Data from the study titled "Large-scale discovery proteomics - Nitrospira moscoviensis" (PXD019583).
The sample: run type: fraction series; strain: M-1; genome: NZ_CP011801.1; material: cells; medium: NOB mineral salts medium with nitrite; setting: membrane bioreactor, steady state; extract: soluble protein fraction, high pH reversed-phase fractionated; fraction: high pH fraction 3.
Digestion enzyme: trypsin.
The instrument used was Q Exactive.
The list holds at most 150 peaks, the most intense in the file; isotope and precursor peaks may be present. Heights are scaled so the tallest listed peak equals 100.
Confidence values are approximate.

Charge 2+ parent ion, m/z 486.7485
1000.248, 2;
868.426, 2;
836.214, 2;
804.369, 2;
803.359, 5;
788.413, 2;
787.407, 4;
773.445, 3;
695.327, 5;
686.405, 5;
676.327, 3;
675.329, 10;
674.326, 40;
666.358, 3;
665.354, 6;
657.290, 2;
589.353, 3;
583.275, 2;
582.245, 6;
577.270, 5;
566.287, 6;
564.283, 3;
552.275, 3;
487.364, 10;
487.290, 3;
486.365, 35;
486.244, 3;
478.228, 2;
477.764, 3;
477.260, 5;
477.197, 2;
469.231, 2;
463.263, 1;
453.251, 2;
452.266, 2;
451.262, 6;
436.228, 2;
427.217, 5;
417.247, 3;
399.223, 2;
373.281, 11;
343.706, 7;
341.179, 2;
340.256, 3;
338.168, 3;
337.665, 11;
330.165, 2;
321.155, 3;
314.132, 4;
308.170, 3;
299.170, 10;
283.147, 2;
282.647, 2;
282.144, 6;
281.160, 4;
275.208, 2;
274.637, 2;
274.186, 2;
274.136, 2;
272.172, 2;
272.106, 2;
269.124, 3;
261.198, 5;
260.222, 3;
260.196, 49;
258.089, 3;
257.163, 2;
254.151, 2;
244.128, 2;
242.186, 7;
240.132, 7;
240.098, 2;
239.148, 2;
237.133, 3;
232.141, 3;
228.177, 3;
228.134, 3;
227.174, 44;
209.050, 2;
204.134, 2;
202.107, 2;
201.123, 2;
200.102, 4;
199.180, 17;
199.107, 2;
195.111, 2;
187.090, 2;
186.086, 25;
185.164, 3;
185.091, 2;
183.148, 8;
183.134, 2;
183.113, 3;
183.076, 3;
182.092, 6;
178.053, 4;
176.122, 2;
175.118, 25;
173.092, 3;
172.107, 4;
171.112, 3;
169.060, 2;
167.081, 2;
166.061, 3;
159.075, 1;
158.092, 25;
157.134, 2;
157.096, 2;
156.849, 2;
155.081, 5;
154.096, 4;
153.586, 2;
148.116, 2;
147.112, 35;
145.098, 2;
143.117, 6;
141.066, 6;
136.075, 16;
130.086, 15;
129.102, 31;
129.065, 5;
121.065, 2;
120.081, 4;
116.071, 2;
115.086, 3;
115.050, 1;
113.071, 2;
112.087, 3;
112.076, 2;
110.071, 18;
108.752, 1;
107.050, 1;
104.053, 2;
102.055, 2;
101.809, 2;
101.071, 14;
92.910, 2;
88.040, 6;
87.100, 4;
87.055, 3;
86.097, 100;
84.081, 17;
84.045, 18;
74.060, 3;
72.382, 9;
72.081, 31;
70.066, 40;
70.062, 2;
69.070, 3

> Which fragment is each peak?
86.10 Imm-L/I
70.07 Imm-P
674.33 y5
175.12 y1
158.09 a2
186.09 b2
84.05 Imm-E-H2O
337.67 y5^2+
675.33 y5 isotope
299.17 b3
282.14 b3-NH3
577.27 y4
87.10 Imm-L/I isotope
787.41 y6
281.16 b3-H2O
112.09 Imm-R-NH3
338.17 y5^2+ isotope
676.33 y5 2nd isotope
87.06 a1
417.25 y3
187.09 b2 isotope
283.15 b3-NH3 isotope
788.41 y6 isotope
176.12 y1 isotope
102.06 Imm-E
169.06 b2-NH3

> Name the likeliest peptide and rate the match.
- NALPC(cam)LER (secure)
Apparently also in the isolation window: VHAQQQVVDLYR (3+, m/z 485.93): b2 237.13, b3 308.17, b4 436.23, y3 451.26, b5 564.28, y4 566.29, y5 665.35